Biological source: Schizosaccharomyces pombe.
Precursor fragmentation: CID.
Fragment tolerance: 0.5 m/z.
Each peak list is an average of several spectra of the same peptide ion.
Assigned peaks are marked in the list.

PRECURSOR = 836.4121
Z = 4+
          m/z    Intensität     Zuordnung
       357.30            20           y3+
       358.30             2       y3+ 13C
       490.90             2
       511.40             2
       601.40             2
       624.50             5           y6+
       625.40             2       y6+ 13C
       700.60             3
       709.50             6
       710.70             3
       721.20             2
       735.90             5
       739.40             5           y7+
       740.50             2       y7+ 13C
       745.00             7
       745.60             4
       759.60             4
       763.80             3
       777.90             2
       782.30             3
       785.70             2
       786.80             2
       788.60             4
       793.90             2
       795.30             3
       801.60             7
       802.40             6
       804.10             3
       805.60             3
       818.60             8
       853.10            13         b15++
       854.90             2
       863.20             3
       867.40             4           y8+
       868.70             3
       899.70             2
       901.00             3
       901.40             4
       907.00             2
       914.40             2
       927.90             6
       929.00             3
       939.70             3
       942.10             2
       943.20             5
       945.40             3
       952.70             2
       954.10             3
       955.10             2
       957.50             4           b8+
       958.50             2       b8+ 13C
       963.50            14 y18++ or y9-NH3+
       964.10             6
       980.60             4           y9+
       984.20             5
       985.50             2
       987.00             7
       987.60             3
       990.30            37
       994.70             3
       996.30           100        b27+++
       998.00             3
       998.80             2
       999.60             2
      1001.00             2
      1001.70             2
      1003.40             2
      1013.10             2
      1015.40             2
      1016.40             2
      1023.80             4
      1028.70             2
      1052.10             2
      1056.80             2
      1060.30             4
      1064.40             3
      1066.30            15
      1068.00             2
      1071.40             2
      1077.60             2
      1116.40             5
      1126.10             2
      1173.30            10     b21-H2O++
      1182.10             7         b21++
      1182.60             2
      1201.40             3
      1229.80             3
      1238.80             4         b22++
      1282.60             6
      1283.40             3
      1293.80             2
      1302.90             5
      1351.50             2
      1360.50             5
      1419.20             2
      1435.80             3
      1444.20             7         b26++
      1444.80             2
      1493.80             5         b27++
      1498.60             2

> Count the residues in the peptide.
The peptide is 30 residues long.

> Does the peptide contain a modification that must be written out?
None to report.

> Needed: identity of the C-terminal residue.
Lysine (K).

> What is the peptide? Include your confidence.
TVYVEHDIDESEADTPSVDFILQDPAVPIK
P(correct): 0.99

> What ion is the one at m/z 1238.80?
The ion b22++ gives the peak at m/z 1238.80; it corresponds to the first 22 residues (TVYVEHDIDESEADTPSVDFIL), charge 2+.

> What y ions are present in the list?
y3, y6, y7, y8 and y9.

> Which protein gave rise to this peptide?
Elongation factor 3 (tef3, O94489), residues 494 to 523.